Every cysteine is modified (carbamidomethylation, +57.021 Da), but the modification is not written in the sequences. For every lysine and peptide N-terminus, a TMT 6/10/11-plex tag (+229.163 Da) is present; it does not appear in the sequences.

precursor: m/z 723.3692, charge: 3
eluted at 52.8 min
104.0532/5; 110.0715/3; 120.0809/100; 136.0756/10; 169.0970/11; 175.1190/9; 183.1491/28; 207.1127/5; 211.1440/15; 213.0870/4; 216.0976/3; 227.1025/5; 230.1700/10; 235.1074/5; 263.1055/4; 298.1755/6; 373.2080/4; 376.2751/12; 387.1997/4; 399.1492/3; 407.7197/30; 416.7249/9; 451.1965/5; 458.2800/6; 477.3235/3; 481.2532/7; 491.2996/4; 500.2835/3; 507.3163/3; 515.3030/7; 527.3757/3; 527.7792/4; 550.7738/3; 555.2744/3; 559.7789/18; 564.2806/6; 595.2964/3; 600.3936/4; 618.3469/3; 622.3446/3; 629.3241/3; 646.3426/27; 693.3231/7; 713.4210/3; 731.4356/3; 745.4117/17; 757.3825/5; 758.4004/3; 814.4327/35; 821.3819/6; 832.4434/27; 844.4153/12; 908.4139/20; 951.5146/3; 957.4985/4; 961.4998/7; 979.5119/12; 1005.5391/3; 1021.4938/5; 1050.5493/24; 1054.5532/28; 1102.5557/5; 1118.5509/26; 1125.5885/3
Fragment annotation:
* 175.1190 = y(1)
* 451.1965 = y(3)
* 564.2806 = y(4)
* 693.3231 = y(5)
* 821.3819 = y(6)
* 908.4139 = y(7)
* 1021.4938 = y(8)
* 1118.5509 = y(9)
* 559.7789 = y(9)^2
* 595.2964 = y(10)^2
* 458.2800 = b(2)
* 515.3030 = b(3)
* 646.3426 = b(4)
* 745.4117 = b(5)
* 832.4434 = b(6)
* 979.5119 = b(7)
* 1050.5493 = b(8)
* 387.1997 = y(3)-64
* 500.2835 = y(4)-64
* 629.3241 = y(5)-64
* 757.3825 = y(6)-64
* 844.4153 = y(7)-64
* 957.4985 = y(8)-64
* 1054.5532 = y(9)-64
* 527.7792 = y(9)-64^2
* 550.7738 = y(9)-18^2
* 1125.5885 = y(10)-64
* 814.4327 = b(6)-18
* 961.4998 = b(7)-18
* 618.3469 = a(4)
* 951.5146 = a(7)
* 169.0970 = int AP
* 183.1491 = int PL-28
* 207.1127 = int SF-28
* 211.1440 = int PL
* 216.0976 = int SQ
* 235.1074 = int SF
* 298.1755 = int PLS
* 555.2744 = int PLSQE
* 104.0532 = immonium M
* 120.0809 = immonium F
* 230.1700 = cleaved tag
Best hit: LDGMVSFAPLSQEIM(+15.99)ER, probability 99%
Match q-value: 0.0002
Protein: ATP-dependent Clp protease ATP-binding subunit ClpA (clpA, A0A6P1ZJ79)
Neutral mass: 2167.086 Da
Residues the ladder does not order: L1-D2, M15-E16

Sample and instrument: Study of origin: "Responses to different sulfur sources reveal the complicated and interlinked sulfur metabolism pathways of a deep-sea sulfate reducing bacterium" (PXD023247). The sample material stems from Oceanidesulfovibrio marinus. The sample: run type: fraction series; strain: CS1; material: cells. Protease used: trypsin. The spectra come from Q Exactive Plus, and fragmentation was by HCD.